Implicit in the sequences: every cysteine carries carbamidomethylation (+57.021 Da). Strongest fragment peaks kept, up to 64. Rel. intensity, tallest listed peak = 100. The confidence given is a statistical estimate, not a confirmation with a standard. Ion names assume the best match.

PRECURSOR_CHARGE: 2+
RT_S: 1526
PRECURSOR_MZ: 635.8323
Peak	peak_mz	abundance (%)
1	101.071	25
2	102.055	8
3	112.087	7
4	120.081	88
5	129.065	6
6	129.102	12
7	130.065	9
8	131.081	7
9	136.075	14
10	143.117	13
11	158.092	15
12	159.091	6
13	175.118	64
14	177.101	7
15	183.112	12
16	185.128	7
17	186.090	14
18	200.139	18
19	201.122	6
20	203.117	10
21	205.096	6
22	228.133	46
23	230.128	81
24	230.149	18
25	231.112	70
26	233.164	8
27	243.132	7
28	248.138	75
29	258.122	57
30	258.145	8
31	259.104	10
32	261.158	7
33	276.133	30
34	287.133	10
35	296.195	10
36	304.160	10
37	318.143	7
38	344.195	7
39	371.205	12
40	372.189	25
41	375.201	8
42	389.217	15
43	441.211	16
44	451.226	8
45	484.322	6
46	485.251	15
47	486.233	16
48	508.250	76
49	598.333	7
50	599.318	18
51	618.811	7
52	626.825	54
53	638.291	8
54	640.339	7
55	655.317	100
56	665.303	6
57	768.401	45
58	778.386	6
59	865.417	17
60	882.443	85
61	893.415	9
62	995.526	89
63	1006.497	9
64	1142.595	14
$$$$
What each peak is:
175.118 y1 +R
304.160 y2 +E
451.226 y3 +F
508.250 y4 +G
655.317 y5 +F
768.401 y6 +L
882.443 y7 +N
995.526 y8 +L
1142.595 y9 +F
276.133 b2 +QF
389.217 b3 +L
158.092 y1-NH3
287.133 y2-NH3
638.291 y5-NH3
865.417 y7-NH3
258.122 b2-H2O
259.104 b2-NH3
371.205 b3-H2O
372.189 b3-NH3
485.251 b4-H2O
486.233 b4-NH3
598.333 b5-H2O
599.318 b5-NH3
101.071 a1
248.138 a2
626.825 parent-H2O²⁺
177.101 int FG-CO
200.139 int LN-CO
205.096 int FG
228.133 int LN
233.164 int FL-CO
261.158 int FL
375.201 int FLN
102.055 imm E
112.087 imm R-NH3
120.081 imm F
Proposed sequence: QFLNLFGFER - 99%
Elemental formula: C61H87N15O15 | Monoisotopic mass: 1269.6506 Da | Mass error: -0.4 ppm | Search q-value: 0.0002

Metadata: The digestion used trypsin. The peptide ions were fragmented by HCD; the mass spectrometer was Q Exactive HF.